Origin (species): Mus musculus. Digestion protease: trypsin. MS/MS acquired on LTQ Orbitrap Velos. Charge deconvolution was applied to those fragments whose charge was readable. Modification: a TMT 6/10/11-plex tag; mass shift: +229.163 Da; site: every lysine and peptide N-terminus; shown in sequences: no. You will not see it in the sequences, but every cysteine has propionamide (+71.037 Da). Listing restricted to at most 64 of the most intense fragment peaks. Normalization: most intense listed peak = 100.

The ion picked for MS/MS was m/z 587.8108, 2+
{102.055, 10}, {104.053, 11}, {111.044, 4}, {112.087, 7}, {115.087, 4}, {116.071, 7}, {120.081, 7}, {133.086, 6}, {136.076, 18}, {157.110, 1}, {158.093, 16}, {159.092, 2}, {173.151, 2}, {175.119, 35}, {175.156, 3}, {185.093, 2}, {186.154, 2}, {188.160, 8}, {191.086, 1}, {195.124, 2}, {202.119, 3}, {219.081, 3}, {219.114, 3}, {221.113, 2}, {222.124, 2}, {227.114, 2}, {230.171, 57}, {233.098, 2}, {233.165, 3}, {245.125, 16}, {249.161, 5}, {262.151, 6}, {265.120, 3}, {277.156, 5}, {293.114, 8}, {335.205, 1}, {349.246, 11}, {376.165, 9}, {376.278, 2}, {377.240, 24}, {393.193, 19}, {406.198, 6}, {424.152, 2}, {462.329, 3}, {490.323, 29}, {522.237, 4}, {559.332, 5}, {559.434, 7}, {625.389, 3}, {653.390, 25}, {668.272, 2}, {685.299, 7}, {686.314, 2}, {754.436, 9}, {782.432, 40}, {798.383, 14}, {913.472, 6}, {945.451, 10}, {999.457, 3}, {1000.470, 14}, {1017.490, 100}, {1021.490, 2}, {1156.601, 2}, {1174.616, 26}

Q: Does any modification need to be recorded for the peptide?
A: No, nothing to report.

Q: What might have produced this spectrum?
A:
* FLYEMSR - firm

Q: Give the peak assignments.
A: {"102.06": "imm(E)", "104.05": "imm(M)", "112.09": "imm(R-NH3)", "120.08": "imm(F)", "136.08": "imm(Y)", "157.11": "y(1)-H2O", "158.09": "y(1)-NH3", "175.12": "y(1)", "191.09": "int(MS-CO)", "219.08": "int(MS)", "230.17": "cleaved tag", "245.13": "y(2)-NH3", "249.16": "int(LY-CO)", "262.15": "y(2)", "265.12": "int(YE-CO)", "277.16": "int(LY)", "293.11": "int(YE)", "349.25": "a(1)", "376.17": "y(3)-NH3", "377.24": "b(1)", "393.19": "y(3)", "406.20": "int(LYE)", "424.15": "int(YEM)", "462.33": "a(2)", "490.32": "b(2)", "522.24": "y(4)", "625.39": "a(3)", "653.39": "b(3)", "668.27": "y(5)-NH3", "685.30": "y(5)", "754.44": "a(4)", "782.43": "b(4)", "798.38": "y(6)", "913.47": "b(5)", "1174.62": "parent"}